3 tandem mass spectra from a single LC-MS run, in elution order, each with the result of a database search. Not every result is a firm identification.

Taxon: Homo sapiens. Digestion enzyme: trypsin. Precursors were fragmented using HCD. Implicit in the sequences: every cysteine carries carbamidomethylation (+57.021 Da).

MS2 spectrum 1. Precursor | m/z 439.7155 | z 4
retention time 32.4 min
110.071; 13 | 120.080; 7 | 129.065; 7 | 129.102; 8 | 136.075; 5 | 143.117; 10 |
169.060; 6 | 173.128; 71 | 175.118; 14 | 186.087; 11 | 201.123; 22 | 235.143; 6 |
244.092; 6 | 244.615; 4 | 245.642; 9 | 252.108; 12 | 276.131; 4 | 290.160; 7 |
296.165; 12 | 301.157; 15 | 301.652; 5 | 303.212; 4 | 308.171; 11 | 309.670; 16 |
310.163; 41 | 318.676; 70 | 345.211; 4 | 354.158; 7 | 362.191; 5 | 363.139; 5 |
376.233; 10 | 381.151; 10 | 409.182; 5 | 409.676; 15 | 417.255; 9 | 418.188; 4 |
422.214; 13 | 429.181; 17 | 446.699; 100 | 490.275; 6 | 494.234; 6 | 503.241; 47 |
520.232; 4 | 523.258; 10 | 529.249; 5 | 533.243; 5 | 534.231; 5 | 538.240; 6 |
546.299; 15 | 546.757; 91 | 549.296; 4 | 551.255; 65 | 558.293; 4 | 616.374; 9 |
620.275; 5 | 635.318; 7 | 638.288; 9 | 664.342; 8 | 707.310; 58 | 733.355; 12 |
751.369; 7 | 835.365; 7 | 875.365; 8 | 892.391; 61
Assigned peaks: 175.118 is y1 +R, 303.212 is y2 +K, 707.310 is y5 +CEN[+0.9840], 354.158 is y5 2+, 835.365 is y6 +Q, 418.188 is y6 2+, 892.391 is y7 +G, 446.699 is y7 2+, 503.241 is y8 2+ +L, 546.757 is y9 2+ +S, 529.249 is y13 3+, 308.171 is b3 +GIH, 422.214 is b4 +N, 551.255 is b5 +E, 276.131 is b5 2+, 664.342 is b6 +I, 751.369 is b7 +S, 409.182 is y6-H2O 2+, 409.676 is y6-NH3 2+, 875.365 is y7-NH3, 494.234 is y8-H2O 2+, 538.240 is y9-NH3 2+, 290.160 is b3-H2O, 533.243 is b5-H2O, 534.231 is b5-NH3, 733.355 is b7-H2O, 143.117 is a2, 523.258 is a5, 173.128 is internal-IS-CO, 186.087 is internal-GQ, 201.123 is internal-IS, 244.092 is internal-NE, 252.108 is internal-HN, 363.139 is internal-HNE-H2O, 381.151 is internal-HNE, 110.071 is imm(H)
Sequence: GIHNEISLGQCEN[+0.9840]KR (low) or GIHNEISLGQ[+0.9840]CENKR (low)
Localization is not certain.

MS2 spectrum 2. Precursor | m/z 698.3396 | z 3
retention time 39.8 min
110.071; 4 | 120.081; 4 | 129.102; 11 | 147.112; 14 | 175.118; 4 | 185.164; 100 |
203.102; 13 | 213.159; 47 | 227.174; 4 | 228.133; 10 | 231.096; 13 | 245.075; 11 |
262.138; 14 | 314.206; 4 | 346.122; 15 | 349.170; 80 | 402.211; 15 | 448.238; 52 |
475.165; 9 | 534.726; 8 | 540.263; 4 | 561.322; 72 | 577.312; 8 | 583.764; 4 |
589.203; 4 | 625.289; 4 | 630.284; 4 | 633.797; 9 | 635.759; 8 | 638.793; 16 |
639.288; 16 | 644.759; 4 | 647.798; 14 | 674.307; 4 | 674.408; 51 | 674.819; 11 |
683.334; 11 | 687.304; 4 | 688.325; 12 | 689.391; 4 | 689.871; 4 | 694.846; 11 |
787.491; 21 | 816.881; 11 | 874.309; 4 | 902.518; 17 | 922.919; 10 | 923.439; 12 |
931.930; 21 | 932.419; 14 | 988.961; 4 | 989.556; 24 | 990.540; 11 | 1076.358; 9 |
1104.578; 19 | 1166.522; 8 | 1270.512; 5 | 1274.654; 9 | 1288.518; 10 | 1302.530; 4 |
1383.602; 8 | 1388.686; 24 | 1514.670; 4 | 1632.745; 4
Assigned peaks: 147.112 is y1 +K, 262.138 is y2 +D, 349.170 is y3 +S, 448.238 is y4 +V, 561.322 is y5 +L, 674.408 is y6 +I, 787.491 is y7 +I, 902.518 is y8 +D, 989.556 is y9 +S, 1104.578 is y10 +D, 213.159 is b2 +VL, 314.206 is b3 +T, 129.102 is y1-H2O, 1274.654 is y12-H2O, 1388.686 is y13-H2O, 694.846 is y13-H2O 2+, 1632.745 is y15-H2O, 816.881 is y15-H2O 2+, 931.930 is y17-H2O 2+, 932.419 is y17-NH3 2+, 988.961 is y18-NH3 2+, 540.263 is b5-H2O, 1288.518 is b12-H2O, 1514.670 is b14-H2O, 185.164 is a2, 203.102 is internal-TE-CO, 227.174 is internal-II, 231.096 is internal-TE, 245.075 is internal-ED, 346.122 is internal-TED, 475.165 is internal-TEDE
Sequence: VLTEDENTSDSDIILVSDK (very high)

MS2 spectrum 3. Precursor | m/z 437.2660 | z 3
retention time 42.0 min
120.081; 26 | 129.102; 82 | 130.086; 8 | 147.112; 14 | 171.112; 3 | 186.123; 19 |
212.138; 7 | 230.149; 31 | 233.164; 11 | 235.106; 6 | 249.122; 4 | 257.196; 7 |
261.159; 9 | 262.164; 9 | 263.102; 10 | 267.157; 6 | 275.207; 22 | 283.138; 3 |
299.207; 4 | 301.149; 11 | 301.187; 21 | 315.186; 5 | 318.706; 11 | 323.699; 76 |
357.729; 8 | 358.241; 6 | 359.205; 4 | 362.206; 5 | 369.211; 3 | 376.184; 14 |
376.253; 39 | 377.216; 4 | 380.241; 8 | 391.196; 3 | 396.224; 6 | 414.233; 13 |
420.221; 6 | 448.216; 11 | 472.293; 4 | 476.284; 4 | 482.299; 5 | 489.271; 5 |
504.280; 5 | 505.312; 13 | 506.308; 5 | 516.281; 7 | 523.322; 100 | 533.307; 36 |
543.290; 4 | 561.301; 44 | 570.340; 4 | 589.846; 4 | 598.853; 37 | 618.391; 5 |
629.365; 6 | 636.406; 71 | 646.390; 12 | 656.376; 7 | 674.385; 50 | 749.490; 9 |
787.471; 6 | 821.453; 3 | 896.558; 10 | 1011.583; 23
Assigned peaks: 147.112 is y1 +K, 275.207 is y2 +K, 376.253 is y3 +T, 523.322 is y4 +F, 262.164 is y4 2+, 636.406 is y5 +L, 318.706 is y5 2+, 749.490 is y6 +I, 896.558 is y7 +F, 1011.583 is y8 +D, 570.340 is y9 2+ +K, 598.853 is y10 2+ +G, 171.112 is b2 +IG, 299.207 is b3 +K, 414.233 is b4 +D, 561.301 is b5 +F, 674.385 is b6 +I, 787.471 is b7 +L, 129.102 is y1-H2O, 130.086 is y1-NH3, 257.196 is y2-H2O, 358.241 is y3-H2O, 505.312 is y4-H2O, 618.391 is y5-H2O, 589.846 is y10-H2O 2+, 396.224 is b4-H2O, 543.290 is b5-H2O, 656.376 is b6-H2O, 533.307 is a5, 646.390 is a6, 186.123 is internal-GK, 212.138 is internal-TK-H2O, 230.149 is internal-TK, 233.164 is internal-FI-CO, 235.106 is internal-DF-CO, 249.122 is internal-FT, 261.159 is internal-FI, 263.102 is internal-DF, 301.149 is internal-GKD, 359.205 is internal-FTK-H2O, 362.206 is internal-LFT, 376.184 is internal-DFI, 377.216 is internal-FTK, 391.196 is internal-KDF, 448.216 is internal-GKDF, 489.271 is internal-DFIL, 504.280 is internal-KDFI, 120.081 is imm(F)
Sequence: IGKDFILFTKK (very high)